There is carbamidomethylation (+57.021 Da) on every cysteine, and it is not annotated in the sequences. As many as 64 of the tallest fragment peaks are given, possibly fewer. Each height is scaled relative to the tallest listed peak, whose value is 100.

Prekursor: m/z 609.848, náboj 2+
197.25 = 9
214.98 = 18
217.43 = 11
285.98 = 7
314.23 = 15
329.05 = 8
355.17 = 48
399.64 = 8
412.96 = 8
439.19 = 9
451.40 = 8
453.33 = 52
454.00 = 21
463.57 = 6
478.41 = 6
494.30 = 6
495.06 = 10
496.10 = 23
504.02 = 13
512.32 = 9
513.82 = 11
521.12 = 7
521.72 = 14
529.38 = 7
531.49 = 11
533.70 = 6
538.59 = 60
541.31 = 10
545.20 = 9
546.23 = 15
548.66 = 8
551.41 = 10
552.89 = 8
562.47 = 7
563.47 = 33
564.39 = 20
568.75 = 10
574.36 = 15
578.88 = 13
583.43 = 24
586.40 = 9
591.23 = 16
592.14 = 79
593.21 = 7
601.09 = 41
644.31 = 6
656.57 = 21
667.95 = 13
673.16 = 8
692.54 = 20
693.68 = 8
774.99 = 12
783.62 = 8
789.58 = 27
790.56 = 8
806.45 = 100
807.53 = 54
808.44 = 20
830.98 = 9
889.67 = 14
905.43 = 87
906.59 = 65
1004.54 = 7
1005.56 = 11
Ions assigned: b2-H2O = 197.25, b2 = 214.98, b3 = 314.23, y7²⁺ = 453.33, y9-H2O²⁺ = 529.38, y9²⁺ = 538.59, y4 = 563.47, p-H2O²⁺ = 601.09, b6 = 656.57, y5 = 692.54, y5 13C = 693.68, y6 = 806.45, y6 13C = 807.53, y7 = 905.43, y8 = 1004.54
Best hit: (ac)-TAVVNEFLKR
Estimated probability: 99%
Not ruled out: n/a
Calculated monoisotopic mass: 1217.6768 Da | Share of listed intensity explained: 43% | Bonds covered: 6 of 9 | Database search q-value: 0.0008 | From protein: Acidocalcisomal exopolyphosphatase, putative (Tb09.160.1950, Q38FJ8) | Protein positions: 2-11 | Organism: Trypanosoma brucei | Precursor neutral mass: 1217.681 Da | Order taken from the database: F7-R10

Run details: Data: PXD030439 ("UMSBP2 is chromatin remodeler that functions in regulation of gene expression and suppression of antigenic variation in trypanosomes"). The sample was taken from Trypanosoma brucei. Recorded for this sample: material: cell lysate; treatment: affinity pull-down with TbUMSBP2 bait; extract: high-salt eluate, SDS-PAGE gel band, tryptic digest. The peptides come from proteins digested with trypsin. Recorded with CID fragmentation (instrument: LTQ Orbitrap). Fragment tolerance: 0.5 m/z.